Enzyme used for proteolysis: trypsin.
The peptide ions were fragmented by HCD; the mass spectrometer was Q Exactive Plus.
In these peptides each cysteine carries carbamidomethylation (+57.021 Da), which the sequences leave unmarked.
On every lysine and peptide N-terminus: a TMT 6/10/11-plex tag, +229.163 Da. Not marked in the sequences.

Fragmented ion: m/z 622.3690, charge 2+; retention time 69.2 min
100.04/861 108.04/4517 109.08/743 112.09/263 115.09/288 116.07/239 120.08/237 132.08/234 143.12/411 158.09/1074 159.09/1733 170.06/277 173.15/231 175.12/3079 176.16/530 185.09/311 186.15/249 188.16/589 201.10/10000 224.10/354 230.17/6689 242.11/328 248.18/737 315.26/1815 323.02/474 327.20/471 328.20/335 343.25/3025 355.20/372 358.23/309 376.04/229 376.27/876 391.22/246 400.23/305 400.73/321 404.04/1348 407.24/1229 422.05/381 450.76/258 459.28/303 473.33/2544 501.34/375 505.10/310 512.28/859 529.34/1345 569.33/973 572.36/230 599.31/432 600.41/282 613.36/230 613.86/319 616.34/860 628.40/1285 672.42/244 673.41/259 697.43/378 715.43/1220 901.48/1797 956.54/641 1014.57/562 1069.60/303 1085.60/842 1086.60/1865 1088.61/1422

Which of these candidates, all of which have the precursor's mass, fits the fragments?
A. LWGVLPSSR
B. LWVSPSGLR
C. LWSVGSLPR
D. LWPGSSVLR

B fits best.

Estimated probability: 0.98
Identified fragments:
m/z 112.09: immonium R-NH3
m/z 158.09: y1-NH3
m/z 159.09: immonium W
m/z 175.12: y1
m/z 224.10: int. PSG-H2O
m/z 230.17: cleaved tag
m/z 242.11: int. PSG
m/z 315.26: a1
m/z 328.20: y3-NH3
m/z 343.25: b1
m/z 355.20: int. PSGL
m/z 501.34: a2
m/z 512.28: y5-NH3
m/z 529.34: b2
m/z 599.31: y6-NH3
m/z 600.41: a3
m/z 613.36: precursor-H2O++
m/z 613.86: precursor-H2O++ 13C
m/z 616.34: y6
m/z 628.40: b3
m/z 697.43: b4-H2O
m/z 715.43: b4
m/z 901.48: y8
m/z 956.54: b7